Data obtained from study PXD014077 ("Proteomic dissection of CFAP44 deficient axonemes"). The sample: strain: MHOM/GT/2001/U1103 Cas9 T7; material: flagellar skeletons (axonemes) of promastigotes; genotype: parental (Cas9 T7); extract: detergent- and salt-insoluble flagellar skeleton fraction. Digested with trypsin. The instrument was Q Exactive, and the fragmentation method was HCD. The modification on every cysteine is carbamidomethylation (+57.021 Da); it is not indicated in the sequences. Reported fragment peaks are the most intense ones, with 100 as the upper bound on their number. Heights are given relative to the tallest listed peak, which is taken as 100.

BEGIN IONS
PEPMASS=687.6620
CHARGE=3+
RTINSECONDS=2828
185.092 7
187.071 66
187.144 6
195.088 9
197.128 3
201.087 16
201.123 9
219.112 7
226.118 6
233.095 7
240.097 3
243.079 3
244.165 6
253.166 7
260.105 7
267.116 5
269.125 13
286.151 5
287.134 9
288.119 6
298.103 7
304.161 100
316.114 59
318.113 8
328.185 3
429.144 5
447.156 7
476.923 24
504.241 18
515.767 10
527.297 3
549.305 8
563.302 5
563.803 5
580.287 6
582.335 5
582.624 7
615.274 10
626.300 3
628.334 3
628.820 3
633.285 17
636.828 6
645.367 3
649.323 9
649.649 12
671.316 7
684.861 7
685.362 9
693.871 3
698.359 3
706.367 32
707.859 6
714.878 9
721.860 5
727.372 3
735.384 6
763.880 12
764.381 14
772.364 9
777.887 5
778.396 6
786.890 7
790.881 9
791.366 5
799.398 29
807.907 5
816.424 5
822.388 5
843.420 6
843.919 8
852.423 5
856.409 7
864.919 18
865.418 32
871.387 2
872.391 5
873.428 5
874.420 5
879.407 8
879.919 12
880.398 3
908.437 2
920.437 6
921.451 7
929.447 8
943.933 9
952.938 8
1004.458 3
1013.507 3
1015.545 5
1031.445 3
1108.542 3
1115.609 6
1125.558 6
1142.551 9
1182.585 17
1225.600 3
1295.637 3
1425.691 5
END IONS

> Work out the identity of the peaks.
b2	187.07
int AE	201.09
y2-H2O	286.15
y2-NH3	287.13
a3	288.12
b3-H2O	298.10
y2	304.16
b3	316.11
int MAD	318.11
b4-H2O	429.14
b4	447.16
y4	504.24
y8++	515.77
int LREQ	527.30
y9++	580.29
y14+++	582.62
y5-H2O	615.27
y5	633.29
y11-NH3++	706.37
y11++	714.88
y12-NH3++	763.88
y12-NH3++ iso1	764.38
y6-NH3	772.36
y13-NH3++	799.40
y13++	807.91
y14-NH3++	864.92
y14-NH3++ iso1	865.42
y14++	873.43
b15++	879.41
y15-NH3++	929.45
b16++	943.93
y8-NH3	1013.51
b9	1031.45
y9-NH3	1142.55

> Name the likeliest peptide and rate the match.
1. DAEMADLREQLREAEER, 0.99